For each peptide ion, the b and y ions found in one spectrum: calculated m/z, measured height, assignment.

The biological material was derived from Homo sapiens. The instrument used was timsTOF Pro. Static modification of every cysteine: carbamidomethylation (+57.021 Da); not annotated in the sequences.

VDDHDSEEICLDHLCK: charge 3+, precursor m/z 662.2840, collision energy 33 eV
215.103 14 b2
279.147 30 y4++
307.143 54 y2
336.660 17 y5++
393.202 24 y6++
399.649 20 b7++
420.228 25 y3
464.170 21 b8++
467.188 17 b4
473.218 30 y7++
520.712 15 b9++
529.760 27 y8++
557.286 46 y4
582.215 38 b5
594.281 14 y9++
600.727 9 b10++
657.269 15 b11++
669.247 38 b6
672.313 48 y5
702.318 18 y11++
714.783 7 b12++
759.832 15 y12++
783.312 14 b13++
785.397 24 y6
798.290 14 b7
828.361 12 y13++
885.875 24 y14++
919.870 7 b15++
927.333 100 b8
943.388 7 y15++
945.428 31 y7
1040.417 21 b9
1058.512 15 y8
1187.555 12 y9
1200.447 4 b10
1428.558 14 b12

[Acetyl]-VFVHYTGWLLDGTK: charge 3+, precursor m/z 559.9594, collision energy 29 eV
289.155 57 b2
305.182 100 y3
344.676 67 b5++
388.223 41 b3
395.200 57 b6++
420.209 89 y4
495.766 78 y9++
525.282 76 b4
533.293 75 y5
645.828 50 y11++
646.377 25 y6
688.345 42 b5
695.362 47 y12++
768.896 97 y13++
789.393 43 b6
832.456 42 y7
846.414 69 b7
889.478 47 y8
990.525 45 y9
1032.494 50 b8
1153.589 20 y10

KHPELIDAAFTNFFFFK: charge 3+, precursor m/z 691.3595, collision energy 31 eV
266.161 40 b2
359.716 100 b6++
417.229 80 b7++
441.250 62 y3
452.748 70 b8++
475.742 47 y7++
488.267 54 b9++
492.257 51 b4
549.276 56 y8++
561.801 51 b10++
588.318 49 y4
605.341 79 b5
612.325 24 b11++
718.425 45 b6
735.386 68 y5
742.880 33 b13++
816.414 61 b14++
833.452 58 b7
849.429 47 y6
889.949 49 b15++
904.489 20 b8
950.477 96 y7
963.483 56 b16++
975.526 40 b9
1097.546 21 y8
1223.642 19 b11
1239.620 9 y10
1337.685 9 b12

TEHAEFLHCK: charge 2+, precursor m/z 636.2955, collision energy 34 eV
231.098 59 b2
307.143 100 y2
368.156 83 b3
439.194 64 b4
444.202 95 y3
557.286 20 y4
568.236 44 b5
704.355 33 y5
715.305 50 b6
828.389 54 b7
833.397 29 y6
904.435 46 y7
965.448 40 b8
1041.493 37 y8
1170.536 31 y9

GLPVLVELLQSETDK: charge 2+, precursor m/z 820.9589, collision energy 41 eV
268.166 81 b3
363.187 100 y3
367.234 32 b4
480.318 40 b5
492.230 40 y4
579.262 21 y5
579.386 7 b6
707.321 8 y6
708.429 33 b7
820.405 40 y7
821.513 33 b8
933.489 18 y8
1062.531 27 y9
1161.600 26 y10
1274.684 17 y11
1470.805 27 y13

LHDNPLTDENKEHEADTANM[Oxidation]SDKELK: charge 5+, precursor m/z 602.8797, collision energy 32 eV
251.150 73 b2
360.200 71 y6++
366.177 89 b3
480.220 100 b4
517.334 79 y4
575.262 32 b10++
576.782 37 y10++
577.273 20 b5
632.361 40 y5
690.357 54 b6
719.393 58 y6
734.335 45 y13++
791.405 53 b7
906.432 38 b8
1051.509 11 y9
1110.490 10 y19++
1267.583 11 y11

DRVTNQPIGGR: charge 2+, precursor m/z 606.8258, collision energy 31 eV
232.140 58 y2
272.135 46 b2
289.162 85 y3
371.204 19 b3
499.299 89 y5
586.294 35 b5
627.357 100 y6
714.353 82 b6
741.400 25 y7
811.406 11 b7
842.448 63 y8
924.490 66 b8
941.516 54 y9
981.511 29 b9
1038.533 36 b10

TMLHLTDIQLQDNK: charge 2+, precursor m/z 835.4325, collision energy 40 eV
233.095 55 b2
261.156 56 y2
346.180 87 b3
376.183 52 y3
483.238 62 b4
504.241 70 y4
596.323 100 b5
617.325 52 y5
697.370 54 b6
745.384 45 y6
812.397 27 b7
858.468 54 y7
925.481 54 b8
973.495 9 y8
1053.540 60 b9
1074.543 70 y9
1166.624 46 b10
1187.627 57 y10
1324.686 48 y11

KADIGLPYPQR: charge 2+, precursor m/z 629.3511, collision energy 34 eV
315.166 60 b3
400.230 19 y3
428.250 29 b4
485.272 17 b5
563.294 40 y4
598.356 100 b6
660.346 47 y5
773.430 37 y6
830.452 63 y7
943.536 8 y8
1129.600 65 y10

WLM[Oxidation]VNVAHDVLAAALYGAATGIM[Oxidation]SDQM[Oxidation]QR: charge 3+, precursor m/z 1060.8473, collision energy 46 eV
300.171 46 b2
303.178 29 y2
447.206 29 b3
450.213 9 y3
484.245 58 b8++
541.758 60 b9++
549.239 72 y9++
578.271 38 y4
591.292 50 b10++
599.763 100 y10++
647.834 71 b11++
670.800 38 y12++
683.353 88 b12++
693.298 74 y5
699.311 45 y13++
718.871 35 b13++
754.390 74 b14++
780.331 38 y6
780.843 37 y14++
810.932 50 b15++
920.974 57 b17++
927.366 41 y7
992.011 30 b19++
1040.450 17 y8
1042.535 18 b20++
1097.471 32 y9
1127.588 31 b22++
1198.519 32 y10
1269.556 8 y11
1294.661 37 b11
1397.615 44 y13
1436.735 39 b13
1507.773 33 b14